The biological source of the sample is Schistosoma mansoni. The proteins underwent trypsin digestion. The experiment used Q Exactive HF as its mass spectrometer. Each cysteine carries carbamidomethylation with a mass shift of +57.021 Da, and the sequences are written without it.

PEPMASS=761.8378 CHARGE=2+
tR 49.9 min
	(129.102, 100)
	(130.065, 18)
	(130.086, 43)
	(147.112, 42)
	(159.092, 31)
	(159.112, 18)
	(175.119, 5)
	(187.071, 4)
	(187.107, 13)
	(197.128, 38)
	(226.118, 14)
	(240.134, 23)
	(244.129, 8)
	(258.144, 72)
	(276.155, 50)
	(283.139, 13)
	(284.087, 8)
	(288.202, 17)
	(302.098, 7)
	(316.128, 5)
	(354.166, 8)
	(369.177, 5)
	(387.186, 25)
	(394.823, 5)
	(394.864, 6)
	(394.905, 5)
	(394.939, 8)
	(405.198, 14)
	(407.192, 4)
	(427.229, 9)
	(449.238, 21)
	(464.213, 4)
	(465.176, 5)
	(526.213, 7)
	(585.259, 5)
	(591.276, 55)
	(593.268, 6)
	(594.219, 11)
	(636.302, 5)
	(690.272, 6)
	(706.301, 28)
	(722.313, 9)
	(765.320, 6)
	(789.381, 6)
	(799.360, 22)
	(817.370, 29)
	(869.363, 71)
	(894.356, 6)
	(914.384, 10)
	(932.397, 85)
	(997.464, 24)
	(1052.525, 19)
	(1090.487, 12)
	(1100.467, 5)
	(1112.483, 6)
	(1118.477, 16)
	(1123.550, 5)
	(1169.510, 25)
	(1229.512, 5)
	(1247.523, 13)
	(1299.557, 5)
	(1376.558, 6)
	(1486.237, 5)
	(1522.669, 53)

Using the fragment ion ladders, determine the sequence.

In neutral form, the 2+ precursor at m/z 761.8378 has a mass of 1521.661 Da.

Series: y; read from: C-terminus; start: water plus a proton (19.018):
y1 147.112: +128.094 = K
y2 276.155: +129.043 = E
y3 405.198: +129.043 = E
y4 591.276: +186.078 = W
y5 706.301: +115.025 = D
y6 869.363: +163.062 = Y
y7 997.464: +128.101 = K
y8 1112.483: +115.019 = D
y9 1169.510: +57.027 = G
MH+ minus the last y ion: 353.16 = residues not identified by this step

In the b series, reading runs from the N-terminus and begins at a proton (1.007):
b? 354.166: +353.159 = residues not identified by this step
b? 526.213: +172.047 = perhaps D + G (order unknown)
b? 817.370: +291.157 = perhaps K + Y (order unknown)
b? 932.397: +115.027 = D
b? 1118.477: +186.080 = W
b? 1247.523: +129.046 = E
b? 1376.558: +129.035 = E
Beyond the last b ion, up to the whole peptide (MH+, less water): 128.10 = K

Result: [353.159]GDKYDWEEK, incomplete where a mass is shown.

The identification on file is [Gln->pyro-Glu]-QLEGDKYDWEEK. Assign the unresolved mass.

353.159 Da is [Gln->pyro-Glu]-QLE, whose residues add up to 353.159.
The whole peptide comes to 1521.662 Da, against 1521.661 measured.

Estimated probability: 99%
Matched peaks: [(147.112, "y1 +K"), (276.155, "y2 +E"), (405.198, "y3 +E"), (591.276, "y4 +W"), (706.301, "y5 +D"), (869.363, "y6 +Y"), (997.464, "y7 +K"), (1112.483, "y8 +D"), (1169.510, "y9 +G"), (585.259, "y9²⁺"), (354.166, "b3 +[Gln->pyro-Glu]-QLE"), (526.213, "b5 +GD"), (817.370, "b7 +KY"), (932.397, "b8 +D"), (1118.477, "b9 +W"), (1247.523, "b10 +E"), (1376.558, "b11 +E"), (129.102, "y1-H2O"), (130.086, "y1-NH3"), (258.144, "y2-H2O"), (387.186, "y3-H2O"), (636.302, "b6-H2O"), (799.360, "b7-H2O"), (914.384, "b8-H2O"), (1100.467, "b9-H2O"), (1229.512, "b10-H2O"), (197.128, "a2"), (789.381, "a7"), (1090.487, "a9"), (1522.669, "parent"), (187.071, "EG internal"), (244.129, "DK internal"), (284.087, "EGD-H2O internal"), (302.098, "EGD internal"), (316.128, "WE internal"), (407.192, "DKY internal"), (464.213, "GDKY internal"), (465.176, "YDW internal"), (593.268, "KYDW internal"), (594.219, "YDWE internal"), (159.092, "W immonium")]